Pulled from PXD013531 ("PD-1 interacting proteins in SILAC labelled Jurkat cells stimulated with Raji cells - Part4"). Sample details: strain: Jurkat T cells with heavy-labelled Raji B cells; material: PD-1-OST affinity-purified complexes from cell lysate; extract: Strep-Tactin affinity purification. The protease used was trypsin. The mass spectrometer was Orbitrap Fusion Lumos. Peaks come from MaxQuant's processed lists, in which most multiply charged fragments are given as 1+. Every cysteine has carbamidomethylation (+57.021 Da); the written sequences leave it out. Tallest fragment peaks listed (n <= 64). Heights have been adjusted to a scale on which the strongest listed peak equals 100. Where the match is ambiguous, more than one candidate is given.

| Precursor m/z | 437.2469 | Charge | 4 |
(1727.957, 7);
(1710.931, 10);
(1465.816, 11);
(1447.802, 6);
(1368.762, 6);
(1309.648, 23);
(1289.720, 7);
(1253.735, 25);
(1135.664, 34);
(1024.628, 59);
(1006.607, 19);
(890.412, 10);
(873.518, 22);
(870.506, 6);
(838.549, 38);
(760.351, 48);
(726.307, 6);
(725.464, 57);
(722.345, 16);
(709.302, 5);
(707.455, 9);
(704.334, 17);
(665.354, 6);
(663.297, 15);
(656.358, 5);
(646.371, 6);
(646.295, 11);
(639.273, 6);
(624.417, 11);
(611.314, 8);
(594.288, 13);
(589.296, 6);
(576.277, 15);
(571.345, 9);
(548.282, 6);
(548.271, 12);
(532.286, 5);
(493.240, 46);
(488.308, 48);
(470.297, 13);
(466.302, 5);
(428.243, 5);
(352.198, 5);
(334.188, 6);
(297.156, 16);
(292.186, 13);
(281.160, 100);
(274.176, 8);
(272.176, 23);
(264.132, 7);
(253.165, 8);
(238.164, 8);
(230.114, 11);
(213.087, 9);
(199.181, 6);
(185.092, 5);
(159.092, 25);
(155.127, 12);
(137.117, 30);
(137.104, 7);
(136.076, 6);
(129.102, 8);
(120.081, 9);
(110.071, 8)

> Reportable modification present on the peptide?
Reportable modification: yes; a heavy SILAC label on R1, a heavy SILAC label on K10 and a heavy SILAC label on K14.

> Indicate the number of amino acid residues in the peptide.
The peptide has 14 residues.

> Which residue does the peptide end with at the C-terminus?
Lysine, K.

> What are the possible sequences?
{"R[+10.0083]NPDTQWITK[+8.0142]PVHK[+8.0142]": "99%"}

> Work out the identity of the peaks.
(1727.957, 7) [none];
(1710.931, 10) [none];
(1465.816, 11) [y12];
(1447.802, 6) [y12-H2O];
(1368.762, 6) [y11];
(1309.648, 23) [none];
(1289.720, 7) [none];
(1253.735, 25) [y10];
(1135.664, 34) [y9-NH3];
(1024.628, 59) [y8];
(1006.607, 19) [none];
(890.412, 10) [b7-H2O];
(873.518, 22) [none];
(870.506, 6) [none];
(838.549, 38) [y7];
(760.351, 48) [none];
(726.307, 6) [none];
(725.464, 57) [y6];
(722.345, 16) [b6];
(709.302, 5) [none];
(707.455, 9) [y6-H2O];
(704.334, 17) [b6-H2O];
(665.354, 6) [none];
(663.297, 15) [none];
(656.358, 5) [none];
(646.371, 6) [none];
(646.295, 11) [none];
(639.273, 6) [none];
(624.417, 11) [y5];
(611.314, 8) [none];
(594.288, 13) [b5];
(589.296, 6) [none];
(576.277, 15) [b5-H2O];
(571.345, 9) [none];
(548.282, 6) [none];
(548.271, 12) [none];
(532.286, 5) [none];
(493.240, 46) [b4];
(488.308, 48) [y4];
(470.297, 13) [y4-H2O];
(466.302, 5) [none];
(428.243, 5) [none];
(352.198, 5) [none];
(334.188, 6) [internal PVH];
(297.156, 16) [none];
(292.186, 13) [y2];
(281.160, 100) [b2];
(274.176, 8) [y2-H2O];
(272.176, 23) [none];
(264.132, 7) [b2-NH3];
(253.165, 8) [a2];
(238.164, 8) [internal TK[+8.0142]];
(230.114, 11) [internal TQ];
(213.087, 9) [internal PD];
(199.181, 6) [none];
(185.092, 5) [internal PD-CO];
(159.092, 25) [imm W];
(155.127, 12) [y1];
(137.117, 30) [y1-H2O];
(137.104, 7) [none];
(136.076, 6) [none];
(129.102, 8) [none];
(120.081, 9) [none];
(110.071, 8) [imm H]

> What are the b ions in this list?
b2, b4, b5 and b6.